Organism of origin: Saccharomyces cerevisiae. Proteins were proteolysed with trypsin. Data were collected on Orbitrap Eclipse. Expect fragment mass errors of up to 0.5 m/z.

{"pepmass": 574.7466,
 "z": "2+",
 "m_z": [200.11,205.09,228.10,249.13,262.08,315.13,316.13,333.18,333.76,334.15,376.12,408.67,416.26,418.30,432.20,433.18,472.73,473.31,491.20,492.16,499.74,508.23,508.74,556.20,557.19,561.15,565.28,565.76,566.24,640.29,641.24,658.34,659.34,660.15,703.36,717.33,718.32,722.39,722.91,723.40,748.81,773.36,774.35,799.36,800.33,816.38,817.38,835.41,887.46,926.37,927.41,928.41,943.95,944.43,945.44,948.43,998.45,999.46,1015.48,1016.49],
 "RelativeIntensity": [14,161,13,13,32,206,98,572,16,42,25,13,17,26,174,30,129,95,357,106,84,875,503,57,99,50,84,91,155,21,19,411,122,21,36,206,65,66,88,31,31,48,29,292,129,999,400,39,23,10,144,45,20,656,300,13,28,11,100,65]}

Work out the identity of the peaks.
205.09 → y2
333.18 → y3
432.20 → y4
561.15 → y5
658.34 → y6
773.36 → y7
887.46 → y8
262.08 → b2
376.12 → b3
491.20 → b4
717.33 → b6
816.38 → b7
944.43 → b8
1015.48 → b9
315.13 → y3-H2O
640.29 → y6-H2O
473.31 → b4-H2O
799.36 → b7-NH3
927.41 → b8-NH3
998.45 → b9-NH3
565.76 → prec-H2O++
433.18 → y4 13C
492.16 → b4 13C
659.34 → y6 13C
718.32 → b6 13C
774.35 → y7 13C
800.33 → b7-NH3 13C
817.38 → b7 13C
928.41 → b8-NH3 13C
945.44 → b8 13C
999.46 → b9-NH3 13C

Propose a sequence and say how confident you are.
- NFNDPEVQAD	almost certain, 99%

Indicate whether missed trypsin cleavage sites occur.
No missed sites.

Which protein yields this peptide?
Heat shock protein SSA1 (SSA1, P10591), residues 75 to 84.